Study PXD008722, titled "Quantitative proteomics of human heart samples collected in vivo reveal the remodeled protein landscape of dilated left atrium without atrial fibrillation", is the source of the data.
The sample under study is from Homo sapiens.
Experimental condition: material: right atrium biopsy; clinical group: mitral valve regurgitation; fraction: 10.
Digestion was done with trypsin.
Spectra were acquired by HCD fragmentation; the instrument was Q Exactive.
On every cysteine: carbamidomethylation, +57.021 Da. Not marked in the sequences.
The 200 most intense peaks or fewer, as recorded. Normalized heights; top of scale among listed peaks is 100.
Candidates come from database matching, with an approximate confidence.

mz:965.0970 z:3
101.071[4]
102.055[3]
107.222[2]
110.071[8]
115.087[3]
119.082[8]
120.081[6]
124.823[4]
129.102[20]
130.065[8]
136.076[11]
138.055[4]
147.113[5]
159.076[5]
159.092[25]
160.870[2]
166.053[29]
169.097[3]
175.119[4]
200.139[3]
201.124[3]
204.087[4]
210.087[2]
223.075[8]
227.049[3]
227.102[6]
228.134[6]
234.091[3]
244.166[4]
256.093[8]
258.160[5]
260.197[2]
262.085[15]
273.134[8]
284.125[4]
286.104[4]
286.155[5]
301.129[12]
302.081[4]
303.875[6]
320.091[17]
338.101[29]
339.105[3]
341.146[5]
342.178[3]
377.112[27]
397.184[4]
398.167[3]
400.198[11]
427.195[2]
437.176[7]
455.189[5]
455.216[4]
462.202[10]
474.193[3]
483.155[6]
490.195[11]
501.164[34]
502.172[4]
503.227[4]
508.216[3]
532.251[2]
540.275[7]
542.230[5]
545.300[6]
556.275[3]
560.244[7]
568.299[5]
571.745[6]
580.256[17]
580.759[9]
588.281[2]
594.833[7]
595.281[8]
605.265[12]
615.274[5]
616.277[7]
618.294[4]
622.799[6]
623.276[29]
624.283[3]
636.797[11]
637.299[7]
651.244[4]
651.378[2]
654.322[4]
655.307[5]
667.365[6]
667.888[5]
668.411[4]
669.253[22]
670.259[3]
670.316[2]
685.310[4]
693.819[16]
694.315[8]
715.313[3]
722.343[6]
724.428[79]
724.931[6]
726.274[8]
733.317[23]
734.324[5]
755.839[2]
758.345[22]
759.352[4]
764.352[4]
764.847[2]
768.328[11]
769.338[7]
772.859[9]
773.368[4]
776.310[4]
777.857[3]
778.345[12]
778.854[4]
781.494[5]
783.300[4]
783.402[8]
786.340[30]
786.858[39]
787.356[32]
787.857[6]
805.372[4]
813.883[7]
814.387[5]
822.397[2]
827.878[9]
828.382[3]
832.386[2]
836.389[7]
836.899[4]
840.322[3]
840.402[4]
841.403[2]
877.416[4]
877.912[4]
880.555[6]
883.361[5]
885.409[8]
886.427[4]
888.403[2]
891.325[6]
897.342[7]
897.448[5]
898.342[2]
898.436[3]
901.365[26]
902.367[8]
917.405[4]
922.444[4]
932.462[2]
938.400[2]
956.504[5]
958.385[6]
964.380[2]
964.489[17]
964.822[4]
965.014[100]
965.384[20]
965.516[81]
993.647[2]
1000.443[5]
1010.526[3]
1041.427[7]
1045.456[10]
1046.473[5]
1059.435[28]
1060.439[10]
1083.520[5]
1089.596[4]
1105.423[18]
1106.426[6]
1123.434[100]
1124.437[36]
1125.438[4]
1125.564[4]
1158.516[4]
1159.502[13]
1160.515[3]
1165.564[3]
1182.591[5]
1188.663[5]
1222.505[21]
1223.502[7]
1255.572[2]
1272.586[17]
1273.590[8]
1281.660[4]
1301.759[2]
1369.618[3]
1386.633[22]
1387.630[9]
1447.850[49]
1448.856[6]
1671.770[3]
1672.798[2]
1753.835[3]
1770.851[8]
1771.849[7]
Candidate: TCDIKDPSQNINWVVPEGGGGPAYN(+0.98)GM(+15.99) (high, 99%)
Formula: C123H185N33O44S2
Theoretical neutral mass: 2892.2695 Da
Precursor error: -0.1 ppm
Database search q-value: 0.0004
Order taken from the database: T1-C2, P7-S8, P16-E17, P22-A23
Annotation:
* 101.07 = imm. Q
* 102.06 = imm. E
* 136.08 = imm. Y
* 159.08 = y2-CH4SO+
* 159.09 = imm. W
* 166.05 = y1+
* 169.10 = internal PA
* 200.14 = internal NI-CO
* 223.08 = y2+
* 227.10 = internal PE
* 228.13 = internal NI
* 234.09 = a2+
* 258.16 = internal WV-CO
* 262.09 = b2+
* 273.13 = internal NW-CO
* 284.13 = internal PEG
* 286.16 = internal WV
* 301.13 = internal NW
* 320.09 = y3-H2O+
* 338.10 = y3+
* 339.11 = y3+ isotope
* 341.15 = internal PEGG
* 342.18 = internal NIN
* 377.11 = b3+
* 398.17 = internal PEGGG
* 400.20 = internal NWV
* 427.20 = internal PSQN
* 455.19 = internal PEGGGG
* 462.20 = a4+
* 483.16 = y4-H2O+
* 490.20 = b4+
* 501.16 = y4+
* 502.17 = y4+ isotope
* 540.28 = internal PSQNI
* 571.75 = b10-NH3++
* 580.26 = b10++
* 580.76 = b10++ isotope
* 618.29 = b5+
* 636.80 = b11++
* 637.30 = b11++ isotope
* 654.32 = internal PSQNIN
* 669.25 = y6+
* 670.26 = y6+ isotope
* 685.31 = b12-NH3++
* 693.82 = b12++
* 694.32 = b12++ isotope
* 715.31 = b6-H2O+
* 726.27 = y7+
* 733.32 = b6+
* 734.32 = b6+ isotope
* 777.86 = b13-H2O++
* 778.35 = b13-NH3++
* 783.30 = y8+
* 786.86 = b13++
* 787.36 = b13++ isotope
* 787.86 = b13++ 2nd isotope
* 827.88 = b14-NH3++
* 828.38 = b14-NH3++ isotope
* 836.39 = b14++
* 840.32 = y9+
* 877.42 = b15-NH3++
* 877.91 = b15-NH3++ isotope
* 897.34 = y10+
* 898.34 = y10+ isotope
* 917.41 = b8+
* 1045.46 = b9+
* 1059.44 = y12-CH4SO+
* 1060.44 = y12-CH4SO+ isotope
* 1105.42 = y12-H2O+
* 1106.43 = y12-H2O+ isotope
* 1123.43 = y12+
* 1124.44 = y12+ isotope
* 1125.44 = y12+ 2nd isotope
* 1159.50 = b10+
* 1160.52 = b10+ isotope
* 1222.51 = y13+
* 1223.50 = y13+ isotope
* 1255.57 = b11-NH3+
* 1272.59 = b11+
* 1273.59 = b11+ isotope
* 1386.63 = b12+
* 1387.63 = b12+ isotope
* 1671.77 = b14+
* 1770.85 = b15+
* 1771.85 = b15+ isotope